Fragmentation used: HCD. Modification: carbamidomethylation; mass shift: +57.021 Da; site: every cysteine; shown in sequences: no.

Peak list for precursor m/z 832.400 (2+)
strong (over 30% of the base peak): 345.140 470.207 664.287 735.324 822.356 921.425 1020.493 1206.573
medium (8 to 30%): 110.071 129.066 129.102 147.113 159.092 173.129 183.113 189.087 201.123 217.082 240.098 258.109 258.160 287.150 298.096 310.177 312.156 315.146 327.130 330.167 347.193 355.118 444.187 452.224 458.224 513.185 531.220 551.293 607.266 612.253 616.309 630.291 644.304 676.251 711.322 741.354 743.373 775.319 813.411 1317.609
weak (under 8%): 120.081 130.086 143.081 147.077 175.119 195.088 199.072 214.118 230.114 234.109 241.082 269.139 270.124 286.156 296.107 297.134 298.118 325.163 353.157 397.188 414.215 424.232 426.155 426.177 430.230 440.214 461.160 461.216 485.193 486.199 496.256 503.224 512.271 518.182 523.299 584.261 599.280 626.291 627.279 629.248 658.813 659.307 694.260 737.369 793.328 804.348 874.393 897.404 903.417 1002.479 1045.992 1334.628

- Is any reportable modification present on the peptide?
  No modifications to list.

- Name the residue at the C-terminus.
  It is lysine (K).

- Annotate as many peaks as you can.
  y_1 +K 147.113
y_2 +Y 310.177
y_3 +C 470.207
y_4 +H 607.266
y_5 +G 664.287
y_6 +A 735.324
y_7 +S 822.356
y_8 +V 921.425
y_8^2 461.216
y_9 +V 1020.493
y_10 +W 1206.573
y_11 +Q 1334.628
b_2 +IS 201.123
b_3 +E 330.167
b_4 +Q 458.224
b_5 +W 644.304
b_6 +V 743.373
y_1-H2O 129.102
y_1-NH3 130.086
y_7-H2O 804.348
y_8-H2O 903.417
y_9-H2O 1002.479
y_11-NH3 1317.609
y_11-H2O^2 658.813
y_11-NH3^2 659.307
b_2-H2O 183.113
b_3-H2O 312.156
b_4-H2O 440.214
b_5-H2O 626.291
b_5-NH3 627.279
a_2 173.129
a_4 430.230
a_5 616.309
AG internal 129.066
SE-CO internal 189.087
GH internal 195.088
SE-H2O internal 199.072
SE internal 217.082
EQ-CO internal 230.114
EQ-H2O internal 240.098
EQ internal 258.109
WV-CO internal 258.160
WV internal 286.156
QW-CO internal 287.150
HC internal 298.096
QW internal 315.146
SEQ-H2O internal 327.130
SEQ internal 345.140
SAGH internal 353.157
GHC internal 355.118
QWV internal 414.215
AGHC internal 426.155
EQW-H2O internal 426.177
EQW internal 444.187
HCY internal 461.160
GHCY internal 518.182
SEQW internal 531.220
imm. H 110.071
imm. W 159.092

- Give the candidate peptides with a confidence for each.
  {"ISEQWVVSAGHCYK": 0.99}

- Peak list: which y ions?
  y1, y2, y3, y4, y5, y6, y7, y8, y9, y10 and y11.

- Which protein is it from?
  Trypsin-2 (PRSS2, P07478), residues 53 to 66 (shared; other genes: 1).

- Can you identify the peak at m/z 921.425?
  For m/z 921.425, the assignment is y_8: the last 8 residues (VSAGHCYK), charge 1+.

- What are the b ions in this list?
  b2, b3, b4, b5 and b6.